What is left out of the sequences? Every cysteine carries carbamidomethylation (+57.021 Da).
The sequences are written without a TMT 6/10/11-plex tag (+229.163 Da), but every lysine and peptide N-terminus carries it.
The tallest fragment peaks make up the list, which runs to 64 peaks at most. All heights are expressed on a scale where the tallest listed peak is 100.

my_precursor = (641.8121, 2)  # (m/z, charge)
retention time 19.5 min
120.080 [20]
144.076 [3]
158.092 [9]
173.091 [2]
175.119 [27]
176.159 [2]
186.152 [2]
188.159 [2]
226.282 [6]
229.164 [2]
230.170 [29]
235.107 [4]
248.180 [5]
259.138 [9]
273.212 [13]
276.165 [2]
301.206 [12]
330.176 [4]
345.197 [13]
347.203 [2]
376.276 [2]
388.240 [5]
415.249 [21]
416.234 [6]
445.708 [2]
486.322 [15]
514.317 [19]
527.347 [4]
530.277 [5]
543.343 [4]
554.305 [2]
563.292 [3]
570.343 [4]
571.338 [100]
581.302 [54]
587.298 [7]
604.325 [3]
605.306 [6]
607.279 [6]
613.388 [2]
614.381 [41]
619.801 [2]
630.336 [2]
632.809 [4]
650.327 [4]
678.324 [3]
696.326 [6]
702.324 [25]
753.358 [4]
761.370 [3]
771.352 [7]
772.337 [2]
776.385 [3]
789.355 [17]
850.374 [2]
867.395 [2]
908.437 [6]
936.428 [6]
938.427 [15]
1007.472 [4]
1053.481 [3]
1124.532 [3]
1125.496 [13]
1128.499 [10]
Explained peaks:
- 175.12: y1 +R
- 276.17: y2 +T
- 347.20: y3 +A
- 581.30: y5 +SF
- 696.33: y6 +N(deam)
- 753.36: y7 +G
- 867.40: y8 +N
- 938.43: y9 +A
- 345.20: b1 +D
- 416.23: b2 +A
- 530.28: b3 +N
- 587.30: b4 +G
- 702.32: b5 +N(deam)
- 789.36: b6 +S
- 936.43: b7 +F
- 158.09: y1-NH3
- 259.14: y2-NH3
- 330.18: y3-NH3
- 563.29: y5-H2O
- 678.32: y6-H2O
- 850.37: y8-NH3
- 771.35: b6-H2O
- 772.34: b6-NH3
- 388.24: a2
- 632.81: prec-H2O^2+
- 173.09: internal AT
- 235.11: internal SF
- 120.08: imm F
- 230.17: cleaved tag
Likeliest peptide: DANGN(deam)SFATR, high
Modifications: deamidation on N5
Monoisotopic mass: 1281.6152 Da
Cleavages seen: 9 of 9
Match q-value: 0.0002
Precursor neutral mass: 1281.610 Da
Stretches of unproven order: none

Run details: The material is from Homo sapiens. Conditions of this sample: strain: SaOS-2; material: osteosarcoma cells; tmt mix: MST4 overexpression and empty vector control, three replicates each. Protease for the digest: trypsin. The spectra come from Orbitrap Fusion, and fragmentation was by HCD.